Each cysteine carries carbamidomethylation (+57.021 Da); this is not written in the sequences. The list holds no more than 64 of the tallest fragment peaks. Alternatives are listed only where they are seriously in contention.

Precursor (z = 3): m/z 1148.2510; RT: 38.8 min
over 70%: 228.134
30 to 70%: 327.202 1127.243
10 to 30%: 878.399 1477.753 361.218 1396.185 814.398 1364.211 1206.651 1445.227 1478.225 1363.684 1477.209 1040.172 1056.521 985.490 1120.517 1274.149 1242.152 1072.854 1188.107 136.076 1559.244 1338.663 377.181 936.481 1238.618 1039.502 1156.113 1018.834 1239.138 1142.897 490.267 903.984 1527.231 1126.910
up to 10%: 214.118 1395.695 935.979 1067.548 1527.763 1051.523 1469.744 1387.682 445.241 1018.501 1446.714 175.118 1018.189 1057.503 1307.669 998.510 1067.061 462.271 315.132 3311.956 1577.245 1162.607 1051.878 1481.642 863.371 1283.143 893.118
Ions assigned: imm(Y) 136.08, y1 175.12, b2 228.13, b3 327.20, y3 361.22, internal NVY 377.18, a4 462.27, b4 490.27, y8-CH4SO 814.40, y8 878.40, y17-CH4SO++ 903.98, y17++ 935.98, y17++ 13C 936.48, b18++ 998.51, y28+++ 1039.50, y10-CH4SO 1056.52, y19++ 1067.06, y10 1120.52, precursor-CH4SO+++ 1126.91, precursor-CH4SO+++ 13C 1127.24, y22-CH4SO++ 1156.11, y22++ 1188.11, y23++ 1238.62, y24-CH4SO++ 1242.15, y24++ 1274.15, b23++ 1283.14, y25++ 1338.66, y26++ 1395.70, y27-CH4SO++ 1445.23, y27++ 1477.21
Best match: INVYYNEATGGKYVPRAVLVDLEPGTM(ox)DSVR
Estimated probability: 90%
Formula: C152H240N40O49S | Monoisotopic mass: 3441.7239 Da | Explained intensity: 61% | Cleavages seen: 15 of 30 | Protein: Tubulin beta-4B chain (TUBB4B, P68371) | Taxon: Homo sapiens | Precursor neutral mass: 3441.731 Da | Order not shown by the fragments: I1-N2, G10-K12, Y13-V14, P15-V18, L19-D21, L22-E23, P24-D28, S29-V30

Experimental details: organism=Homo sapiens. Proteins were proteolysed with trypsin. Which fragmentation method? HCD.